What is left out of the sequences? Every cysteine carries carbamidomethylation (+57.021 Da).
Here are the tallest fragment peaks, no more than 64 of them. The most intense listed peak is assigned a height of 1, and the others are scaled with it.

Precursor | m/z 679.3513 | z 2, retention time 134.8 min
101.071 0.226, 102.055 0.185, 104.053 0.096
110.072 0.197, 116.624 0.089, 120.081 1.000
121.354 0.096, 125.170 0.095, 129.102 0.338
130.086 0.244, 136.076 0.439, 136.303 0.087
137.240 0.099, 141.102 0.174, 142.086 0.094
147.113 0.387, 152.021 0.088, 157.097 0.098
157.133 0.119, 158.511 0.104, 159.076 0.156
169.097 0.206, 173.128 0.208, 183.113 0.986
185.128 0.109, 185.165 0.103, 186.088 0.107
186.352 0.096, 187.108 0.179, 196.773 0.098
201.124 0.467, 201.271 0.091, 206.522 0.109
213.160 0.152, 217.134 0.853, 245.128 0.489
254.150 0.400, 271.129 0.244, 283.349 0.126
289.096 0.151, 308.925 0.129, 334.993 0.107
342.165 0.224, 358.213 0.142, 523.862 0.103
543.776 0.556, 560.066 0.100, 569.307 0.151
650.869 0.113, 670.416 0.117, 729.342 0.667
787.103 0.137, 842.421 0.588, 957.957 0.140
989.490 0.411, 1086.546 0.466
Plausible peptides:
1. LSAPFICQFFK (high)
Elemental formula: C66H96N14O15S
Calculated monoisotopic mass: 1356.6900 Da
Share of listed intensity explained: 67%
Bonds covered: 7 of 10
Peptide ends: one end was not made by the enzyme
Annotation: [(101.071, "imm(Q)"), (120.081, "imm(F)"), (129.102, "y1-18"), (130.086, "y1-17"), (141.102, "internal AP-28"), (147.113, "y1"), (159.076, "internal SA"), (169.097, "internal AP"), (173.128, "a2"), (183.113, "b2-18"), (201.124, "b2"), (217.134, "internal PF-28"), (245.128, "internal PF"), (254.150, "b3-18"), (289.096, "internal CQ"), (358.213, "internal PFI"), (543.776, "y8^2"), (569.307, "y4"), (729.342, "y5"), (842.421, "y6"), (989.490, "y7"), (1086.546, "y8")]

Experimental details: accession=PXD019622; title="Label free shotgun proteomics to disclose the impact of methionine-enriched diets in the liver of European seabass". Taxonomy: Dicentrarchus labrax. Experimental condition: material: liver; time: 85 days of feeding. Protease for the digest: trypsin. The spectra were recorded on Q Exactive.